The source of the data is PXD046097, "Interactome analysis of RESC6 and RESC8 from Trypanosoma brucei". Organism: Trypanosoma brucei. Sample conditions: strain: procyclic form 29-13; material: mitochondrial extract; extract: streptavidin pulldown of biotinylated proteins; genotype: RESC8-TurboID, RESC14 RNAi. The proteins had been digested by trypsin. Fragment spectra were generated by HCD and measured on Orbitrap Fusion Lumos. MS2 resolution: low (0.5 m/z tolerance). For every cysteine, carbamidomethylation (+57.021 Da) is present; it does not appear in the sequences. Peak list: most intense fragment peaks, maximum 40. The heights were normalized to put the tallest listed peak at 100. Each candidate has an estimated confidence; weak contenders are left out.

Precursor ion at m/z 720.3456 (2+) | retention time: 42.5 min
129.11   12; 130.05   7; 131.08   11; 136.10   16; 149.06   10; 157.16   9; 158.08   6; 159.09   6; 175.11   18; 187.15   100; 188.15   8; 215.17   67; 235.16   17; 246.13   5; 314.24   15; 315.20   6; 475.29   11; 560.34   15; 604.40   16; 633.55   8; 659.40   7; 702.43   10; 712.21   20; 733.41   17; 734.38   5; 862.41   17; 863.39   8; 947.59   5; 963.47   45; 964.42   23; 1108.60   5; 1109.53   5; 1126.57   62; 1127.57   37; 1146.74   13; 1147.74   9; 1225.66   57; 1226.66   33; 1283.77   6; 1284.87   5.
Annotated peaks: {"136.10": "imm. Y", "157.16": "y1-H2O", "159.09": "imm. W", "175.11": "y1", "187.15": "a2", "215.17": "b2", "314.24": "b3", "475.29": "y3", "560.34": "b5-H2O", "604.40": "y4", "712.21": "precursor-NH3 2+", "733.41": "y5", "734.38": "y5 isotope", "862.41": "y6", "863.39": "y6 isotope", "947.59": "b8-H2O", "963.47": "y7", "964.42": "y7 isotope", "1108.60": "y8-H2O", "1126.57": "y8", "1127.57": "y8 isotope", "1225.66": "y9", "1226.66": "y9 isotope"}
Possible identities: {"TIVYTEEEWNR": "99%"}
PTMs: none
Formula: C64H94N16O22
Precursor error: +2.6 ppm
Share of listed intensity explained: 81%
Protein: Paraflagellar rod protein (Tb03.5L5.480, Q580U4)
Location: 575-585
Measured neutral mass: 1438.677 Da